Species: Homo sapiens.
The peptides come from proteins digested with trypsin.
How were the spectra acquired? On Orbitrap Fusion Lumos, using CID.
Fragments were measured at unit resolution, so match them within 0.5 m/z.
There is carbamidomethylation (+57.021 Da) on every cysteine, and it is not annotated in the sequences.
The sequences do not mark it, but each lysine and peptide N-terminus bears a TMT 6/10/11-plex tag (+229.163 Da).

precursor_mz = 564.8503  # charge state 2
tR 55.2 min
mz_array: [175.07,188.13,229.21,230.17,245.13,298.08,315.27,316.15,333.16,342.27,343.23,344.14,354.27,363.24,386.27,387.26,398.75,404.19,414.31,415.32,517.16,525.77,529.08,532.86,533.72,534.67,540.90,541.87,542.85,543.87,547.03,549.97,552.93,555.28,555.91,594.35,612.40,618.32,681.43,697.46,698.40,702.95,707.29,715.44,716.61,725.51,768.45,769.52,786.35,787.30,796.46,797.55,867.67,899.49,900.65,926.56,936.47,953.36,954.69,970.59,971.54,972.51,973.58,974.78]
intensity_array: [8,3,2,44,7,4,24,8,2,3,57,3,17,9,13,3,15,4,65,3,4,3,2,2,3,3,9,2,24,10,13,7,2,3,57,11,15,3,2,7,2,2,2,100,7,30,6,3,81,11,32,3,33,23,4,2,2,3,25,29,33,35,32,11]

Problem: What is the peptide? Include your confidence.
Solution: LAPTLAASR (confident)

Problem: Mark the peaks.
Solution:
175.07	y1
333.16	y3
404.19	y4
618.32	y6
715.44	y7
786.35	y8
343.23	b1
414.31	b2
612.40	b4
725.51	b5
796.46	b6
867.67	b7
954.69	b8
245.13	y2-17
594.35	b4-18
315.27	a1
386.27	a2
926.56	a8
555.91	precursor-18^2+
415.32	b2 isotope
716.61	y7 isotope
787.30	y8 isotope
797.55	b6 isotope

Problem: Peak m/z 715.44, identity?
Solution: Ion: y7. m/z: 715.44. Corresponds to the last 7 residues (PTLAASR), charge 1+.

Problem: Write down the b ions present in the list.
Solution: b1, b2, b4, b5, b6, b7 and b8.

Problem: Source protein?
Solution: Complement C4-A (C4A, P0C0L4), residues 1018 to 1026 (shared; other genes: 1).